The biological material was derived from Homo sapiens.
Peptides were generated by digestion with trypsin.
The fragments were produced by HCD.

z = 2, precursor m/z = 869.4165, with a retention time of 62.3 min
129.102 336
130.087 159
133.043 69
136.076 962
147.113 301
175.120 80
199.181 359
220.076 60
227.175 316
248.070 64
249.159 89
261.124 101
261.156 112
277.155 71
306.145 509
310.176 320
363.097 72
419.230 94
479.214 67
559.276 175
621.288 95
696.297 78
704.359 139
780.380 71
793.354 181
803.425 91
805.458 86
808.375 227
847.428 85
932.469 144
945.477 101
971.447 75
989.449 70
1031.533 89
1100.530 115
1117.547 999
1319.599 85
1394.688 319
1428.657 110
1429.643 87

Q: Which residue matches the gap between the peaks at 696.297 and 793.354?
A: The distance between the peaks is 97.057, which fits the residue mass of proline (P), 97.053.

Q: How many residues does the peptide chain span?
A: Residues: 15.

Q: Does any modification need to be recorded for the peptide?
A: Yes, modified as follows: carbamidomethylation on C12.

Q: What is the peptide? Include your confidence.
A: AAYLSDPRAPPC[Carbamidomethyl]EYK
Conf.: very strong
Also possible: nothing close

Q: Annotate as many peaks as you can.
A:
* 129.102 = y1-H2O
* 130.087 = y1-NH3
* 133.043 = imm C(cam)
* 136.076 = imm Y
* 147.113 = y1
* 249.159 = internal-YL-CO
* 277.155 = internal-YL
* 306.145 = b3
* 310.176 = y2
* 419.230 = b4
* 479.214 = internal-YLSD
* 559.276 = y9++
* 621.288 = b6
* 696.297 = y5
* 793.354 = y6
* 945.477 = b9
* 1117.547 = y9
* 1319.599 = y11
* 1428.657 = b13

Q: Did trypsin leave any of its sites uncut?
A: Yes; the enzyme missed 1, after R8.

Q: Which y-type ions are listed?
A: y1, y2, y5, y6, y9 and y11.

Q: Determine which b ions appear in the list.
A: b3, b4, b6, b9 and b13.

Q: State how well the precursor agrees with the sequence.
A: With a calculated m/z of 869.4169, the error comes to -0.4 ppm.